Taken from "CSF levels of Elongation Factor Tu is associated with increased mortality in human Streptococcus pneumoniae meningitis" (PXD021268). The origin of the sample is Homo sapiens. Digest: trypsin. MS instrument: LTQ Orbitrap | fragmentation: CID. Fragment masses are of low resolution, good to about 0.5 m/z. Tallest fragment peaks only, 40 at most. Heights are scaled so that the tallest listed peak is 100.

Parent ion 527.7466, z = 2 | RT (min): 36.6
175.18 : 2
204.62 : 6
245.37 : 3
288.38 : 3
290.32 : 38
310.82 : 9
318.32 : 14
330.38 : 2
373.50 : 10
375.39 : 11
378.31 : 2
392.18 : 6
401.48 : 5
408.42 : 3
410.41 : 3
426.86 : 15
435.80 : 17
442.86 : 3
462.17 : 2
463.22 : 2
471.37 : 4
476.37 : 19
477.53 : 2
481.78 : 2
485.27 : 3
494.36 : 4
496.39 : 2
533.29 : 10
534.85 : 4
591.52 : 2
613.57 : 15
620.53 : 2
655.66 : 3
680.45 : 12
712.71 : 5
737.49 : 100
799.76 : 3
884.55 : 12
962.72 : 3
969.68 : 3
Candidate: (cam)-LFGFC(cam)PTR
Chance of being right: 85%
Modifications: carbamidomethylation on the N-terminus and carbamidomethylation on C5
Explained intensity: 59%
Backbone bonds with an ion: 6 of 7
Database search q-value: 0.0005
Source protein: Matrix metalloproteinase-9 (MMP9, P14780)
Protein positions: 325-332
Peaks accounted for: 175.18 -> y1 | 373.50 -> y3 | 533.29 -> y4 | 680.45 -> y5 | 737.49 -> y6 | 884.55 -> y7 | 442.86 -> y7 2+ | 318.32 -> b2 | 375.39 -> b3 | 290.32 -> a2 | 494.36 -> a4